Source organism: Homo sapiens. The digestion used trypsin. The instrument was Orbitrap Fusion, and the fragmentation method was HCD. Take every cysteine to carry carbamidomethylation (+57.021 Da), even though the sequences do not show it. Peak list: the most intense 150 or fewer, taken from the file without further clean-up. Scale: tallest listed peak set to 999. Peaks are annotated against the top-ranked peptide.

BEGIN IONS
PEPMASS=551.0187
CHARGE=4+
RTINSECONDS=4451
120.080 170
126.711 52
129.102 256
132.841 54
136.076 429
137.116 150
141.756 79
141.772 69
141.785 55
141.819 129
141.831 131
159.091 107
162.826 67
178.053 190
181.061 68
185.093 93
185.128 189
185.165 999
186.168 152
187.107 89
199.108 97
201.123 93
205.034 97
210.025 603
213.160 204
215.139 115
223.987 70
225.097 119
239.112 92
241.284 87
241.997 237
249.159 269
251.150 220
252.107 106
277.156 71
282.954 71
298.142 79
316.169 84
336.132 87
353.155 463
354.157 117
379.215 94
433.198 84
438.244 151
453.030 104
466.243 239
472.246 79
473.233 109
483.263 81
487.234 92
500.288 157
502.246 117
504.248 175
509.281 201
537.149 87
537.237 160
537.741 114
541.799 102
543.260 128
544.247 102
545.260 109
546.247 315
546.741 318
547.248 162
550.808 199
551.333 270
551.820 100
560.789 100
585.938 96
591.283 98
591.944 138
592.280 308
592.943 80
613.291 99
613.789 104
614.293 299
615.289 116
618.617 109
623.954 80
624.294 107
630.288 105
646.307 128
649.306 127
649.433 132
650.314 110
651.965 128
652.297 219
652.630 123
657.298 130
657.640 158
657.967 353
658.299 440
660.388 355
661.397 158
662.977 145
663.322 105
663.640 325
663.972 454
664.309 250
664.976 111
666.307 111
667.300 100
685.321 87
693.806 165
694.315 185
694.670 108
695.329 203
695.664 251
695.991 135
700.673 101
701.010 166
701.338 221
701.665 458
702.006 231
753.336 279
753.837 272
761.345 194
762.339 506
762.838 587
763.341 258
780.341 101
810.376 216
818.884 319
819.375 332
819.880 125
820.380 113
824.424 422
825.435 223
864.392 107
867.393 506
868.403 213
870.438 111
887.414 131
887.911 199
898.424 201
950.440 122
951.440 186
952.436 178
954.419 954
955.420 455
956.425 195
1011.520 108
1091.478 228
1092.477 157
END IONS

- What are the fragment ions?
  185.128 (y1 +R(+10.01)), 316.169 (y2 +M), 502.246 (y3 +W), 649.306 (y4 +F), 780.341 (y5 +M), 867.393 (y6 +S), 954.419 (y7 +S), 1091.478 (y8 +H), 546.247 (y8^2+), 693.806 (y11^2+ +TGH), 762.339 (y12^2+ +H), 818.884 (y13^2+ +I), 887.414 (y14^2+ +H), 591.944 (y14^3+), 663.640 (y16^3+ +TN), 213.160 (b2 +VL), 537.237 (y8-18^2+), 753.336 (y12-18^2+), 810.376 (y13-17^2+), 660.388 (b6-18), 185.165 (a2), 353.155 (internal TNH), 433.198 (internal HTGH), 466.243 (internal LTNH), 120.080 (imm(F)), 159.091 (imm(W)), 186.168 (a2 M+1), 354.157 (internal TNH M+1), 537.741 (y8-18^2+ M+1), 650.314 (y4 M+1), 661.397 (b6-18 M+1), 663.972 (y16^3+ M+1), 664.309 (y16^3+ M+2), 753.837 (y12-18^2+ M+1), 762.838 (y12^2+ M+1), 763.341 (y12^2+ M+2), 868.403 (y6 M+1), 887.911 (y14^2+ M+1), 955.420 (y7 M+1), 956.425 (y7 M+2), 1092.477 (y8 M+1)

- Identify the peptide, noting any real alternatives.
  VLTNHIHTGHHSSMFWMR(+10.01) - 0.99

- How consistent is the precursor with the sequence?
  Expected m/z 551.0184; deviation +0.5 ppm.

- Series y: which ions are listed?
  y1, y2, y3, y4, y5, y6, y7, y8, y11, y12, y13, y14 and y16.

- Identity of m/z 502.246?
  m/z 502.246 = y3; the last 3 residues (WMR), charge 1+.

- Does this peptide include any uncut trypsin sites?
  Missed cleavages: none.